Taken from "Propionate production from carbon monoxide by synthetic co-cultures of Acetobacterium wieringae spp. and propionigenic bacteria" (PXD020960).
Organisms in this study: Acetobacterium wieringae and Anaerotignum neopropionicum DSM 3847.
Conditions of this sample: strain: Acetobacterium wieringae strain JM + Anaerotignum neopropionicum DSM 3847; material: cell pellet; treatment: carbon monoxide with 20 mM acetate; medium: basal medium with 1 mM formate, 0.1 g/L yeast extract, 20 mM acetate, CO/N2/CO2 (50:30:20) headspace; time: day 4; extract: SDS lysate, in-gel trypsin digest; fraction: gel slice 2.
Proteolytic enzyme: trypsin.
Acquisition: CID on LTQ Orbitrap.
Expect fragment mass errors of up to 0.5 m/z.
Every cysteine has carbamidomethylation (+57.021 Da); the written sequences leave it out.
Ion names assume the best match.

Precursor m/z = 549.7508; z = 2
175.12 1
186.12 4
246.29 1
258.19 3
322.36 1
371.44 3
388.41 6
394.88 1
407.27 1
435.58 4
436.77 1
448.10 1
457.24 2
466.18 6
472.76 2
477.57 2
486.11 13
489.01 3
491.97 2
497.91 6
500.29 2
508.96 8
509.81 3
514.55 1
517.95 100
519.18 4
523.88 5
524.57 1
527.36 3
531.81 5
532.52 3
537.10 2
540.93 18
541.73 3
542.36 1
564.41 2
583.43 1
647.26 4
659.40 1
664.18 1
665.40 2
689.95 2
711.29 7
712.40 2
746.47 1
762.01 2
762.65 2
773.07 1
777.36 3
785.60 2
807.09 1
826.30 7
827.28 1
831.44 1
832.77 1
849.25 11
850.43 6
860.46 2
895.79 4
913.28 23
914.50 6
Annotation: y5 711.29; y6 826.30; y7 913.28; b2 186.12; b7 777.36; b6-17 647.26; parent-18^2+ 540.93; y5 13C 712.40; y6 13C 827.28
Putative peptide: GKSDM[Oxidation]EIM[Oxidation]R, probability 99%
Modified residues: oxidation on M5 and oxidation on M8
Molecular formula: C42H75N13O17S2
Calculated monoisotopic mass: 1097.4845 Da
Precursor error: +2.3 ppm
Intensity explained: 22%
Bond coverage: 4 of 8
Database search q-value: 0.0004
Species: Anaerotignum neopropionicum
Observed mass: 1097.487 Da